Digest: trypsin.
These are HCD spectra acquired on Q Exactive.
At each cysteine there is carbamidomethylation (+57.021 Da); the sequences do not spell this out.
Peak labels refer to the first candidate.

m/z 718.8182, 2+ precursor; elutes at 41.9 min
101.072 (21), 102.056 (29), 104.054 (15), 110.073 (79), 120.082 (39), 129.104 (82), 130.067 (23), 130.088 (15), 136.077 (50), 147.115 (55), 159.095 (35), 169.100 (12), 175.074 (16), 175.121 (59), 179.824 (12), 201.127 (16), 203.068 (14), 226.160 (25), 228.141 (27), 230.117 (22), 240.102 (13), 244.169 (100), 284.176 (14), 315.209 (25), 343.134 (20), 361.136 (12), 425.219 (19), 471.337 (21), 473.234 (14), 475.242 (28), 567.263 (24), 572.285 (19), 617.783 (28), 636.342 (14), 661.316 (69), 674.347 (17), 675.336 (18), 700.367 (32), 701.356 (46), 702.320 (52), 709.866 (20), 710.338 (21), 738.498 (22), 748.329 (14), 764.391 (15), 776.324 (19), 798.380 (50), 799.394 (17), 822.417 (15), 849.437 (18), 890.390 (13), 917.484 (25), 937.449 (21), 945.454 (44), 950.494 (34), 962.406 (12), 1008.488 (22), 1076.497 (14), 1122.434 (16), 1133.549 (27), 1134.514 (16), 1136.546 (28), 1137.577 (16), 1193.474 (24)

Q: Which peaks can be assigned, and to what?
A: 147.12 is y1 +K; 244.17 is y2 +P; 315.21 is y3 +A; 475.24 is y4 +C; 661.32 is y5 +W; 798.38 is y6 +H; 945.45 is y7 +F; 473.23 is y7++; 1076.50 is y8 +M; 567.26 is y9++ +G; 617.78 is y10++ +T; 203.07 is b2 +DS; 361.14 is b4 +TG; 776.32 is b7 +MFH; 962.41 is b8 +W; 1122.43 is b9 +C; 1193.47 is b10 +A; 129.10 is y1-H2O; 130.09 is y1-NH3; 343.13 is b4-H2O; 175.07 is a2; 104.05 is Imm-M; 110.07 is Imm-H; 120.08 is Imm-F; 159.10 is Imm-W

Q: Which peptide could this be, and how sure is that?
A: DSTGMFHWCAPK (99%)

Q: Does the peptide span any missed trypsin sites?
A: No, none.

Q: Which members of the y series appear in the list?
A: y1, y2, y3, y4, y5, y6, y7, y8, y9 and y10.